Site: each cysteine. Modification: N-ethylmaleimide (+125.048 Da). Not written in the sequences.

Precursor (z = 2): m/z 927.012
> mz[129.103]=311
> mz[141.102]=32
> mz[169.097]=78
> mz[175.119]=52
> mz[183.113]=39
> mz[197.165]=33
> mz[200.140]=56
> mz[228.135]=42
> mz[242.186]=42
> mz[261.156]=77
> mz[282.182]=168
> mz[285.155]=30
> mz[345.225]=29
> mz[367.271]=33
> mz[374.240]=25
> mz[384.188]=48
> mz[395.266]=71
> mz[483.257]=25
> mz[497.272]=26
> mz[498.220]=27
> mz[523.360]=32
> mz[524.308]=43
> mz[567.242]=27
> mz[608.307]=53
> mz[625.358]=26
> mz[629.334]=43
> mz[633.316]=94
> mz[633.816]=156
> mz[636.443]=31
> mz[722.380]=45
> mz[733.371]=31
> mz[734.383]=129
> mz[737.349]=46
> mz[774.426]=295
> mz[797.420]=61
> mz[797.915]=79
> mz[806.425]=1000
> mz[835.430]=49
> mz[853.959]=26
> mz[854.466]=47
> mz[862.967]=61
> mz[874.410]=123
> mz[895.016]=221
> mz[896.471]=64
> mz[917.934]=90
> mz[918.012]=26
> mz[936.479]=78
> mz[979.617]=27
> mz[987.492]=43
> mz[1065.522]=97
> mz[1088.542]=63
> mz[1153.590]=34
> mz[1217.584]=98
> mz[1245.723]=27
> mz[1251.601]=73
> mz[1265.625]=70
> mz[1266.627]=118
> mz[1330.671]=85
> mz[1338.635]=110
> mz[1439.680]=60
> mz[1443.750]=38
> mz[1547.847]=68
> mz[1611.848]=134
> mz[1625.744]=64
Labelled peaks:
  261.16 y2 +NK
  374.24 y3 +L
  608.31 y5 +SM[+15.9949]
  737.35 y6 +E
  874.41 y7 +H
  987.49 y8 +I
  1088.54 y9 +T
  1217.58 y10 +E
  1330.67 y11 +L
  1443.75 y12 +L
  722.38 y12^2
  1611.85 y14 +PA
  806.43 y14^2
  862.97 y15^2 +I
  242.19 b2 +KI
  523.36 b5 +PAL
  636.44 b6 +L
  979.62 b9 +ETI
  1245.72 b11 +HE
  853.96 b15^2
  129.10 y1-18
  1153.59 y10-64
  1547.85 y14-64
  774.43 y14-64^2
  797.42 y14-18^2
  797.92 y14-17^2
  895.02 parent-64^2
  918.01 parent-18^2
  141.10 internal PA-28
  169.10 internal PA
  200.14 internal LN-28
  228.14 internal LN
  282.18 internal IPA
  395.27 internal IPAL
  524.31 internal PALLE
  625.36 internal PALLET
  854.47 b15^2+i
ID: KIPALLETIHESM[+15.9949]LNK, probability 99%
Molecular formula: C82H141N21O25S | Calculated monoisotopic mass: 1852.0128 Da | Share of listed intensity explained: 69% | Neutral mass: 1852.009 Da | Order not shown by the fragments: P3-A4, S12-M13

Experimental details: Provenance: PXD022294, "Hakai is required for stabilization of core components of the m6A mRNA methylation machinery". Species sampled: Drosophila melanogaster. Recorded for this sample: strain: S2R+; material: cells; genotype: control knockdown (lacZ dsRNA). Peptides were generated by digestion with trypsin. Precursors were fragmented using HCD; instrument: Q Exactive Plus.